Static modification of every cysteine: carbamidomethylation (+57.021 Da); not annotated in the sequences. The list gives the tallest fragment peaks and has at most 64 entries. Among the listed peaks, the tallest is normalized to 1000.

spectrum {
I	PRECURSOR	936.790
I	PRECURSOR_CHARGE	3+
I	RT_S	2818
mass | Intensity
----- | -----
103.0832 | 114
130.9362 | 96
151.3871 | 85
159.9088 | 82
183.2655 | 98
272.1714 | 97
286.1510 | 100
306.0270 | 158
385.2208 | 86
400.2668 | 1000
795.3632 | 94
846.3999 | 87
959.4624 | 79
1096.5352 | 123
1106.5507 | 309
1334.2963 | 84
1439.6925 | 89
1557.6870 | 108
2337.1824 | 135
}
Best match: ERVPEAQTGQASDYGLFLSDEDPRK [very likely]
PTMs: none; Elemental formula: C120H186N34O44; Calculated monoisotopic mass: 2807.3362 Da; Cleavages seen: 9 of 24; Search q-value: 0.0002; Source protein: Talin-2 (TLN2, Q9Y4G6); Organism: Homo sapiens; Measured neutral mass: 2807.348 Da; Residues whose order the peaks leave open: E1-R2, P4-Q10, A11-D13, Y14-G15, S19-D22, P23-K25
Peak assignments:
m/z 286.15: b_2
m/z 385.22: b_3
m/z 400.27: y_3
m/z 795.36: b_15(2+)
m/z 846.40: y_7
m/z 959.46: y_8
m/z 1096.54: b_10
m/z 1106.55: y_9
m/z 1439.69: y_12

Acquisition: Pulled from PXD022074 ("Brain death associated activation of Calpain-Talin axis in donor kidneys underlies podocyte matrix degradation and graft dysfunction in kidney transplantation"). Material from Homo sapiens was analysed. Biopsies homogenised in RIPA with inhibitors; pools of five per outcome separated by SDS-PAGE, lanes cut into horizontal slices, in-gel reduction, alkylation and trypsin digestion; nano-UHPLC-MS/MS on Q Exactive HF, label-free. Recorded for this sample: run type: fraction series; material: kidney cortex biopsy, pooled; fraction: gel slice 04. Enzyme used for proteolysis: trypsin. Measured on Q Exactive HF.